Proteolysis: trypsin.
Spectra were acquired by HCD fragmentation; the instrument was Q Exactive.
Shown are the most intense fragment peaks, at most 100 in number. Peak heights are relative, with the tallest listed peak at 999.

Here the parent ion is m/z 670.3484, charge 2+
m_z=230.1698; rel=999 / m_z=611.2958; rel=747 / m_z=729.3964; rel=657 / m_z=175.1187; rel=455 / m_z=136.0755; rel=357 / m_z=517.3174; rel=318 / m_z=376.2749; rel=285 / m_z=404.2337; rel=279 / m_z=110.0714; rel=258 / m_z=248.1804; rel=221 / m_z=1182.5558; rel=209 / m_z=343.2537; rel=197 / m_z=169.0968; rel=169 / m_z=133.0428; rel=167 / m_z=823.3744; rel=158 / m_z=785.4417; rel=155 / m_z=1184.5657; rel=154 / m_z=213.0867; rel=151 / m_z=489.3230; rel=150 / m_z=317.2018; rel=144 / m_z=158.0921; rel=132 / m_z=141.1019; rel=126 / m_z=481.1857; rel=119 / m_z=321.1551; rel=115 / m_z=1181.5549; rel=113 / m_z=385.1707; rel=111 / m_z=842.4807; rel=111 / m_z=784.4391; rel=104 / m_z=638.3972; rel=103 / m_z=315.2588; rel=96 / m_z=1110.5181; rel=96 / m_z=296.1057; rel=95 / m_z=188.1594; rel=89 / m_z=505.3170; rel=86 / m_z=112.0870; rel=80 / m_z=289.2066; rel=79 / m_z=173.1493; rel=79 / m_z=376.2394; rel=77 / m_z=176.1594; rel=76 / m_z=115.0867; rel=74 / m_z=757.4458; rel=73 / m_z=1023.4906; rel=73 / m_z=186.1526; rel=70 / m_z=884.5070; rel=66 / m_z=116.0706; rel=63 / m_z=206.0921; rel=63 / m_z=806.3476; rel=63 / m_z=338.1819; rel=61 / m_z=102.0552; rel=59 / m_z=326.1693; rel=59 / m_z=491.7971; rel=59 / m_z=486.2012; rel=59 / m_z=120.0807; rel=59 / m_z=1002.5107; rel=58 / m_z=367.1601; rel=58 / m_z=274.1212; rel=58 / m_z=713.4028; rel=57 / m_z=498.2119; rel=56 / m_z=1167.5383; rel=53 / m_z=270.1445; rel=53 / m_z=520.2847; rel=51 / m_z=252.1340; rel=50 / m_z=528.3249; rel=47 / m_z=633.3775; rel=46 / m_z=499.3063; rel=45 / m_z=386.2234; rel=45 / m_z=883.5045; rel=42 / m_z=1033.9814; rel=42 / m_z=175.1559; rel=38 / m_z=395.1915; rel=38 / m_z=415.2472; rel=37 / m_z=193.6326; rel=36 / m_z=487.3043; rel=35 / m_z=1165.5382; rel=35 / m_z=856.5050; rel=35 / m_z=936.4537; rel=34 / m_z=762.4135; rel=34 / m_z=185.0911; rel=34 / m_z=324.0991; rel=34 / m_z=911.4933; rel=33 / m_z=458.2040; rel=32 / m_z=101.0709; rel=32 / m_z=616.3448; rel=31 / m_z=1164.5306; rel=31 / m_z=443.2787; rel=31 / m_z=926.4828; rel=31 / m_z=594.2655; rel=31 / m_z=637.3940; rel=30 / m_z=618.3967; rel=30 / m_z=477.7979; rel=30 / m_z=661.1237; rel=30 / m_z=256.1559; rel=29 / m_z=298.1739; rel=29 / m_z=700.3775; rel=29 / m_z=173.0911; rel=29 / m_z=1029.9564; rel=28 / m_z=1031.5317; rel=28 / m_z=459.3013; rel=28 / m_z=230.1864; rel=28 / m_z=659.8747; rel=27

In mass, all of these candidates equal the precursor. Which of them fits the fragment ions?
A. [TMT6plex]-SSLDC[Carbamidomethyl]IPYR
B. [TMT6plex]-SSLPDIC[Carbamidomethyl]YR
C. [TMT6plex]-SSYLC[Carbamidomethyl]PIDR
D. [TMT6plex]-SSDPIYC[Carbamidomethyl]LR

The answer is B, [TMT6plex]-SSLPDIC[Carbamidomethyl]YR.

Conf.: confident
What each peak is:
112.0870	immonium R-NH3
133.0428	immonium C(cam)
136.0755	immonium Y
158.0921	y(1)-NH3
175.1187	y(1)
185.0911	PD-CO internal
213.0867	PD internal
230.1698	cleaved tag
274.1212	IC[Carbamidomethyl] internal
289.2066	a(1)
296.1057	C[Carbamidomethyl]Y-CO internal
298.1739	SLP internal
317.2018	b(1)
321.1551	y(2)-NH3
324.0991	C[Carbamidomethyl]Y internal
326.1693	LPD internal
338.1819	y(2)
376.2394	a(2)
386.2234	b(2)-H2O
404.2337	b(2)
481.1857	y(3)-NH3
486.2012	PDIC[Carbamidomethyl] internal
489.3230	a(3)
498.2119	y(3)
499.3063	b(3)-H2O
517.3174	b(3)
594.2655	y(4)-NH3
611.2958	y(4)
729.3964	b(5)
806.3476	y(6)-NH3
823.3744	y(6)
842.4807	b(6)
936.4537	y(7)
1002.5107	b(7)
1023.4906	y(8)